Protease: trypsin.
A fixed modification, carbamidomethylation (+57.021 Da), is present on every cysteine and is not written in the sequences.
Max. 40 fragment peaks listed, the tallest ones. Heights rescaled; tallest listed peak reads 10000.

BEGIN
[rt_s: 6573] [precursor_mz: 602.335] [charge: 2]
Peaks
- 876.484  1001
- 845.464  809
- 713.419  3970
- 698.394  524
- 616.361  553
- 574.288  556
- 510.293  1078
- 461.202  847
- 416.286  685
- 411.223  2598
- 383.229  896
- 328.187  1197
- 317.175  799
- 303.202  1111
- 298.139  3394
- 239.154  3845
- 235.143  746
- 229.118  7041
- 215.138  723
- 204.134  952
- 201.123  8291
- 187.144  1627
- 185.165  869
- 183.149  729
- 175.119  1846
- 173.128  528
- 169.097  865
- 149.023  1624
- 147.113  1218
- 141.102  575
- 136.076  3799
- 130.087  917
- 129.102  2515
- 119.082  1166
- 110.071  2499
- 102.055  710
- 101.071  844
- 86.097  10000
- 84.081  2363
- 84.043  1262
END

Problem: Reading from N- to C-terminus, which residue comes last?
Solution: The residue is lysine (K).

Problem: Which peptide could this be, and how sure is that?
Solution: DLVYPAEIVGK
Est. probability: 99%
Other possibilities: none in contention

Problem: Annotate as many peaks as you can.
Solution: y1 147.113, y2 204.134, y3 303.202, y4 416.286, y6 616.361, y7 713.419, y8 876.484, b2 229.118, b3 328.187, y1-H2O 129.102, y1-NH3 130.087, a2 201.123, internal-PA-CO 141.102, internal-PA 169.097, internal-PAE 298.139, internal-PAEI 411.223, internal-YPAE 461.202, internal-PAEIV 510.293, immonium K-NH3 84.081, immonium L/I 86.097, immonium E 102.055, immonium Y 136.076

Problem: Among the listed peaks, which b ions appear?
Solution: b2 and b3.

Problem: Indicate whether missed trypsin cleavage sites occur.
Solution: No missed cleavages.

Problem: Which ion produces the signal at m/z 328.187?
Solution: The peak at m/z 328.187 comes from b3, that is, the first 3 residues (DLV), charge 1+.